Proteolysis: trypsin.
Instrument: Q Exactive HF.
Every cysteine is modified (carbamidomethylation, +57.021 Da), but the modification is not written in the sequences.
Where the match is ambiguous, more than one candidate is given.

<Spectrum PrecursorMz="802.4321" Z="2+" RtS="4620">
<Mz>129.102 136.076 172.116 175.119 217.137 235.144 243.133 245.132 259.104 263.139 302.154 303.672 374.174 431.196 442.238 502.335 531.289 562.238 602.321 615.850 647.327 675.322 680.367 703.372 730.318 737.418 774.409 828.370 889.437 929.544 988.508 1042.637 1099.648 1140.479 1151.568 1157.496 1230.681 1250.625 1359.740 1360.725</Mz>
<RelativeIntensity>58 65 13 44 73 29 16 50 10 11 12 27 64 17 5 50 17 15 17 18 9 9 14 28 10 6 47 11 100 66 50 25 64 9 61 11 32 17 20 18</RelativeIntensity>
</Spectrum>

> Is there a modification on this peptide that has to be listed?
No.

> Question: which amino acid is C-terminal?
R = arginine.

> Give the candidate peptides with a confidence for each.
MLEMGLKPSDILTR
Reliability: 0.99

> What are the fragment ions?
a2 at 217.137 | y8 at 929.544 | y10 at 1099.648 | b3 at 374.174 | b2 at 245.132 | y4 at 502.335 | y1 at 175.119 | y11 at 1230.681 | y9 at 1042.637 | y12 at 1359.740 | y11++ at 615.850 | internal LEMG at 431.196 | internal LE at 243.133 | b5 at 562.238 | y12++ at 680.367 | internal MGL at 302.154 | a6 at 647.327 | b6 at 675.322
Likely also present: SGNPSMGVGAGNGAVYVDATANLER, 3+, precursor 803.05. Ions: b3 at 259.104 | y4 at 531.289 | y6 at 703.372 | b8 at 730.318 | y7 at 774.409 | y8 at 889.437 | y9 at 988.508 | y10 at 1151.568 | b14 at 1157.496